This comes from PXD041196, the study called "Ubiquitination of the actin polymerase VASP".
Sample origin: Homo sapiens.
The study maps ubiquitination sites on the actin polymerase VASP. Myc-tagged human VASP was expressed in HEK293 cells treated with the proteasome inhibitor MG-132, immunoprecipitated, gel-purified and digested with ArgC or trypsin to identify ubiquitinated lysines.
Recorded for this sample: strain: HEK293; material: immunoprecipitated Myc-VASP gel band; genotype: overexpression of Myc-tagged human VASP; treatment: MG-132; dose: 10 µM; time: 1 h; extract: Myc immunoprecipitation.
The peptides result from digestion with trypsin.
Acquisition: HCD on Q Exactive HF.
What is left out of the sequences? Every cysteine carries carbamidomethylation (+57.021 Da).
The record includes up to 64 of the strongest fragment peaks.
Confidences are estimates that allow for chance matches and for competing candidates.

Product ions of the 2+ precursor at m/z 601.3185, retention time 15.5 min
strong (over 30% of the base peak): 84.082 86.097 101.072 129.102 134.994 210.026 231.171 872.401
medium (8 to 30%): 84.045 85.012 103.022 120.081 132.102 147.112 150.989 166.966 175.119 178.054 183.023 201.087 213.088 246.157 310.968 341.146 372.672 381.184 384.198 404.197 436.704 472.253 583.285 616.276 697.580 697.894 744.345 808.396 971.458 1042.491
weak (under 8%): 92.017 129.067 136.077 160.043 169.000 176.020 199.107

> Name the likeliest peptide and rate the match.
KM[Oxidation]QPDQQVVI (99%)

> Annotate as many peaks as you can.
y1 (132.10), y2 (231.17), b3 (404.20), b5 (616.28), b6 (744.35), b6++ (372.67), b7 (872.40), b7++ (436.70), b8 (971.46), b7-CH4SO (808.40), internal QPD (341.15), immonium Q-NH3 (84.05), immonium K-NH3 (84.08), immonium L/I (86.10), immonium Q (101.07)